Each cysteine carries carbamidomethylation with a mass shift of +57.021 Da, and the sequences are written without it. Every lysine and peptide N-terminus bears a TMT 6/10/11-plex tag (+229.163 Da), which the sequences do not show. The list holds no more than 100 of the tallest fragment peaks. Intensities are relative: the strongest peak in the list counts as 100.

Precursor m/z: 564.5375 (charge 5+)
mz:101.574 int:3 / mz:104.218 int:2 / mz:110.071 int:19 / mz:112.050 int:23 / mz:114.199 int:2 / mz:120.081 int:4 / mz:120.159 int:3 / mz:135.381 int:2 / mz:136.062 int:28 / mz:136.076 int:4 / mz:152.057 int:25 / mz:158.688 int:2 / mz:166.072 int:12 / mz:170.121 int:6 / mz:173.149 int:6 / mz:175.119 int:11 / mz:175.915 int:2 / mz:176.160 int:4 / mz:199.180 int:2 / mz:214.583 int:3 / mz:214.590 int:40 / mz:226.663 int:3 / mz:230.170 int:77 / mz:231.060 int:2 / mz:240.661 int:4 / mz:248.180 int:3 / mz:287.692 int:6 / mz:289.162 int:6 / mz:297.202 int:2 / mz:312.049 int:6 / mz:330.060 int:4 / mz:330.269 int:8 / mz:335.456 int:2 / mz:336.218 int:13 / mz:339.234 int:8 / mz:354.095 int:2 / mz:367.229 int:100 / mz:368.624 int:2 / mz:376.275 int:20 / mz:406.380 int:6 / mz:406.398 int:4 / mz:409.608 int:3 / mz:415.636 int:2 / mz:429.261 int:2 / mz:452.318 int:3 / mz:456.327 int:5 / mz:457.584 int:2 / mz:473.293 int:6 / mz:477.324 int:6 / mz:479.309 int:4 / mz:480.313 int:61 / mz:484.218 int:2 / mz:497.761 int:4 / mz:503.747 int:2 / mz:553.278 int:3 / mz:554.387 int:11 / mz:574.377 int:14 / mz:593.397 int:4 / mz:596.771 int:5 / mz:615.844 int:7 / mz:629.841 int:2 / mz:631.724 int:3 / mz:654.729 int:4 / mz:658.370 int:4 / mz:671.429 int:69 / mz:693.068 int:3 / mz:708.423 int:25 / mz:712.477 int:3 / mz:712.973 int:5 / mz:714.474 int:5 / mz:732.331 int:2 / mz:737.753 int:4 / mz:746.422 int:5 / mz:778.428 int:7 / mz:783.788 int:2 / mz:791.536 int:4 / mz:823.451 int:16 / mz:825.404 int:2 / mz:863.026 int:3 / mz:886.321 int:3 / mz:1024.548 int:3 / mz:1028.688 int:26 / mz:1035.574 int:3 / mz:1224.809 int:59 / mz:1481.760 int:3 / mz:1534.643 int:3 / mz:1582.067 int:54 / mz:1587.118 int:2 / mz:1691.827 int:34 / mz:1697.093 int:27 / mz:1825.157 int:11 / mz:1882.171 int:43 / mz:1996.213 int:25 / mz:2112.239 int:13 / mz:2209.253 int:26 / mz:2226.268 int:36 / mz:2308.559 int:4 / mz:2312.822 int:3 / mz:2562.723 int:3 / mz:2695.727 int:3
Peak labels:
y1 +K: 376.275
y2 +T: 477.324
y3 +P: 574.377
y3²⁺: 287.692
y4 +P: 671.429
y4²⁺: 336.218
y5 +K: 1028.688
y7 +PV: 1224.809
y8 +K: 1582.067
y8²⁺: 791.536
y9 +D: 1697.093
y10 +Q: 1825.157
y11 +G: 1882.171
y12 +N: 1996.213
y14 +DD: 2226.268
b1 +H: 367.229
b2 +L: 480.313
b2²⁺: 240.661
b3 +L: 593.397
b3²⁺: 297.202
b4 +D: 708.423
b5 +D: 823.451
b7²⁺ +NG: 497.761
y14-NH3: 2209.253
b8-NH3²⁺: 553.278
a1: 339.234
a2: 452.318
internal-DD: 231.060
internal-DK: 473.293
internal-KPV: 554.387
internal-GQDK: 658.370
immonium H: 110.071
cleaved tag: 230.170
Hits:
- HLLDDNGQDKPVKPPTK: 0.99
Mods: only the fixed ones | Theoretical neutral mass: 2817.6524 Da | Mass error: -0.5 ppm | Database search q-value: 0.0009 | Organism: Homo sapiens | Measured neutral mass: 2817.651 Da | Stretches of unproven order: P11-V12

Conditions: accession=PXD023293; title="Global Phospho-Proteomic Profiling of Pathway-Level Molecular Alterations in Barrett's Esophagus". Material from Homo sapiens was analysed. Biopsies lysed in 8 M urea, homogenized, reduced/alkylated, trypsin digested, TMT-11plex labelled and pooled; offline reverse-phase fractionation (discovery cohort); TiO2 phosphopeptide enrichment; Easy nLC 1200 nanoflow LC on Q Exactive HF-X, HCD; MaxQuant search. Proteins were digested with trypsin. Instrument: Q Exactive HF-X. Charge deconvolution was applied to those fragments whose charge was readable.